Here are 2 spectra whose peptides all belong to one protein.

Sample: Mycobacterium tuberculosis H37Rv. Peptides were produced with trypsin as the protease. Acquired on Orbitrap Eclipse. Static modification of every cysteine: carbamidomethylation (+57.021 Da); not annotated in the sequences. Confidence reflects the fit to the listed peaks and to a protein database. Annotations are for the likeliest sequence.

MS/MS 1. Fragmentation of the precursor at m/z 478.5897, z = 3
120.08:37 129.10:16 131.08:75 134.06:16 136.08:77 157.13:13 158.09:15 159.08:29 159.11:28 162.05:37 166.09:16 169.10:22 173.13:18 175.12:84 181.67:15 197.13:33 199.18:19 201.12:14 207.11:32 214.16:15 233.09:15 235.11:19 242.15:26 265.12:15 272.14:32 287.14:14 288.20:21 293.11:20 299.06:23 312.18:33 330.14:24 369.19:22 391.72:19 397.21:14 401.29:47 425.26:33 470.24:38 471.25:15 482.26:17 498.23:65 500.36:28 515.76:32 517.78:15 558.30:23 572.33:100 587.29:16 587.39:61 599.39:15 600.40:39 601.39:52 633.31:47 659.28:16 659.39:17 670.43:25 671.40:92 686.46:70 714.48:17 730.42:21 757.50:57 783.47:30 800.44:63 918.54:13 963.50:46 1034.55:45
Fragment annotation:
- imm(F), 120.08
- a2, 131.08
- imm(Y), 136.08
- y1-NH3, 158.09
- b2, 159.08
- y1, 175.12
- b3, 287.14
- y2, 312.18
- y6-H2O++, 391.72
- y3, 425.26
- y7++, 482.26
- y8++, 517.78
- y4, 572.33
- y5, 671.40
- y6, 800.44
- y7, 963.50
- y8, 1034.55
Best candidate: SAQLAYEVFIHR
Certainty: 99%
Could also be: none

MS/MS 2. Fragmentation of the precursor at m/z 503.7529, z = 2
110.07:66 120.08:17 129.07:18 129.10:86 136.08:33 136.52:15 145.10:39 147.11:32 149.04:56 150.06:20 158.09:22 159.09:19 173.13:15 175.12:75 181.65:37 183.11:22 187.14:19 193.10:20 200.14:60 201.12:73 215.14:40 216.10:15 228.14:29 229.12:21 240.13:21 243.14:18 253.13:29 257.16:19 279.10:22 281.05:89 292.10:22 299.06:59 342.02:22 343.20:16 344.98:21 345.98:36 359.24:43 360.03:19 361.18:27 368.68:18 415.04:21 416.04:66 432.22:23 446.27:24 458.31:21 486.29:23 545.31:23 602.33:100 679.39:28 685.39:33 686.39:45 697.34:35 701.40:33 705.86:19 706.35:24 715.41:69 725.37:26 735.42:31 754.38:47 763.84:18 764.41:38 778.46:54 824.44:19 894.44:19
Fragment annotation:
- y1-NH3, 158.09
- y1, 175.12
- b3, 292.10
- y3, 361.18
- y4, 432.22
- y5, 545.31
- y6, 602.33
- y7, 715.41
Best candidate: SGM[Oxidation]LGLAGER
Certainty: 99%
Could also be: none

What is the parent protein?
Acetate kinase (ackA, P9WQH1).

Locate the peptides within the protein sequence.
SGMLGLAGER (256-265), SAQLAYEVFIHR (280-291).

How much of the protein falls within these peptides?
The protein has 385 residues and they cover 22 of them (6%).